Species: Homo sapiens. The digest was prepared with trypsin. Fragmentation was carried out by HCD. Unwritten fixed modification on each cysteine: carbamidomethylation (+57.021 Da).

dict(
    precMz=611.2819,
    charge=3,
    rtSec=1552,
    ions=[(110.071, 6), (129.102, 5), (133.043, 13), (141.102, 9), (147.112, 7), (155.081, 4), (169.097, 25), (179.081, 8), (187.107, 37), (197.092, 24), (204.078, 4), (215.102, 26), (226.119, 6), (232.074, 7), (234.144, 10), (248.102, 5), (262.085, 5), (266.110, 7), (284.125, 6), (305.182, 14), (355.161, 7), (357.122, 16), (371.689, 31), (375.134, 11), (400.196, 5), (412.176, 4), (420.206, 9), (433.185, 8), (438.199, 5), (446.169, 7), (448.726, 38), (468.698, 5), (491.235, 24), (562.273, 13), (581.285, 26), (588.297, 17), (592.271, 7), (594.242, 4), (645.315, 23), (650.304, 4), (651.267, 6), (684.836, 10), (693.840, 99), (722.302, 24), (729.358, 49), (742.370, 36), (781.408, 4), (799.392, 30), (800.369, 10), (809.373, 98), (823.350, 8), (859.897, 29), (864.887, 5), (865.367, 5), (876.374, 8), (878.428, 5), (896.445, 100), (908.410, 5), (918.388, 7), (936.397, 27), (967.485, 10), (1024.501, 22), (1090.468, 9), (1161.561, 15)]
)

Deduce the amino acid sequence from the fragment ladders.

The neutral mass is 1830.824 Da for the 3+ precursor at m/z 611.2819.

Take water plus a proton (19.018) as the start and read the y series from the C-terminus:
y1 147.112: +128.094 = K
y2 234.144: +87.032 = S
y3 305.182: +71.038 = A
y4 420.206: +115.024 = D
y6 588.297: +168.091 = a gap that fits A + P (order open)
y7 645.315: +57.018 = G
y8 742.370: +97.055 = P
y9 799.392: +57.022 = G
y10 896.445: +97.053 = P
y11 967.485: +71.040 = A
y12 1024.501: +57.016 = G
y13 1161.561: +137.060 = H
Step from the final y ion to the whole peptide (MH+): 670.27 = a gap, left open

b ions: N-terminus first, starting mass one proton (1.007):
b2 215.102: +214.095 = a gap that fits D + V (order open)
b3 375.134: +160.032 = C(+57.02)
b4 446.169: +71.035 = A
b(n) 865.367: +419.198 = a gap, left open
b(n) 936.397: +71.030 = A
b(n) 1090.468: +154.071 = a gap that fits G + P (order open)

b 446.169 plus y 1161.561 differs from the neutral mass plus two protons by 225.11 = a gap that fits P + Q (order open)

From these steps alone: <214.095>CA<225.11>HGAPGPG<168.091>DASK.

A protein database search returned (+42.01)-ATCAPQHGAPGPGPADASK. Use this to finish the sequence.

214.095: (+42.01)-AT, 214.095 by calculation
225.11: PQ, 225.111 by calculation
168.091: PA, 168.090 by calculation
Total: 1830.832 Da calculated, 1830.824 Da from the precursor.

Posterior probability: 99%
Explained peaks: y10 at 896.445; y15^2 at 693.840; y17^2 at 809.373; y16^2 at 729.358; y10^2 at 448.726; a2 at 187.107; y8 at 742.370; y8^2 at 371.689; y9 at 799.392; y18^2 at 859.897; b9 at 936.397; b2 at 215.102; y13^2 at 581.285; int. AP at 169.097; b2-18 at 197.092; int. PQHGA at 491.235; y7 at 645.315; y12 at 1024.501; y6 at 588.297; b3-18 at 357.122; y13 at 1161.561; y3 at 305.182; immonium C(cam) at 133.043; b3 at 375.134; y17-18^2 at 800.369; y11 at 967.485; y2 at 234.144; y15-18^2 at 684.836; y4 at 420.206; int. AP-28 at 141.102; b11 at 1090.468; b8^2 at 433.185; int. PADA at 355.161; int. CA at 232.074; b4 at 446.169; b9-18 at 918.388; y1 at 147.112; int. PQ at 226.119; immonium H at 110.071; int. PAD at 284.125; b8 at 865.367; int. TC at 262.085; b9^2 at 468.698; y1-18 at 129.102; int. PGPAD at 438.199; y9^2 at 400.196; y10-18 at 878.428; int. CA-28 at 204.078; int. PG at 155.081